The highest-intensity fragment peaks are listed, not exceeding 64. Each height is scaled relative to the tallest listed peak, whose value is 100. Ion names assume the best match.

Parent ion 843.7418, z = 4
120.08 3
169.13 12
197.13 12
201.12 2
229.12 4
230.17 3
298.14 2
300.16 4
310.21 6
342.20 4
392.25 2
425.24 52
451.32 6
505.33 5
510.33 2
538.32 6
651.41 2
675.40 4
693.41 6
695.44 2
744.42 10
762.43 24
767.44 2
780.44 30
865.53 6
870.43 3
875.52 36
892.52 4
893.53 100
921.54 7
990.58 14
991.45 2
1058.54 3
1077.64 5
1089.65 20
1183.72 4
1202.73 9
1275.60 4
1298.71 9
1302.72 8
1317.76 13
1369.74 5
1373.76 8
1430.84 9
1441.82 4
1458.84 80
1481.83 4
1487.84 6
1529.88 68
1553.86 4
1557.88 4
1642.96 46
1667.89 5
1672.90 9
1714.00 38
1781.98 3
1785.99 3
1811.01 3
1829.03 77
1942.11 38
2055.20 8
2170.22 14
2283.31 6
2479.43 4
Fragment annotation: 451.32 [y1], 695.44 [y3], 921.54 [y5], 1077.64 [y6], 1458.84 [y10], 1529.88 [y11], 1642.96 [y12], 1714.00 [y13], 1829.03 [y14], 1942.11 [y15], 2055.20 [y16], 2170.22 [y17], 2283.31 [y18], 2479.43 [y20], 392.25 [b1], 505.33 [b2], 693.41 [b4], 780.44 [b5], 893.53 [b6], 990.58 [b7], 1089.65 [b8], 1202.73 [b9], 1317.76 [b10], 1430.84 [b11], 1441.82 [y10-NH3], 1811.01 [y14-H2O], 675.40 [b4-H2O], 762.43 [b5-H2O], 875.52 [b6-H2O], 865.53 [a6], 169.13 [internal PV-CO], 197.13 [internal PV], 201.12 [internal IS], 229.12 [internal LD], 300.16 [internal IDA], 310.21 [internal LPV], 342.20 [internal LDL], 425.24 [internal PVLD], 538.32 [internal PVLDL], 651.41 [internal PVLDLI]
Match: (tmtpro)-SISTSLPVLDLIDAIAPNAVRPEMIK(tmtpro) 99%
Modifications: a TMTpro tag on the N-terminus and a TMTpro tag on K26 | Chemical formula: C139[13C]14H261N33[15N]4O44S | Monoisotopic mass: 3370.9395 Da | Share of listed intensity explained: 88% | Bond coverage: 19 of 25 | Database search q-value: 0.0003

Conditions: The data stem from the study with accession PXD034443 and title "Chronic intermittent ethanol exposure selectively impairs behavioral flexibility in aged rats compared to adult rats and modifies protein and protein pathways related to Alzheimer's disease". Sample origin: Rattus norvegicus. Conditions of this sample: material: hippocampus; time: young adult (8 weeks old at start); tmt mix: ethanol gavage and water gavage rats; fraction: 20. The peptides come from proteins digested with trypsin. The instrument used was Q Exactive HF.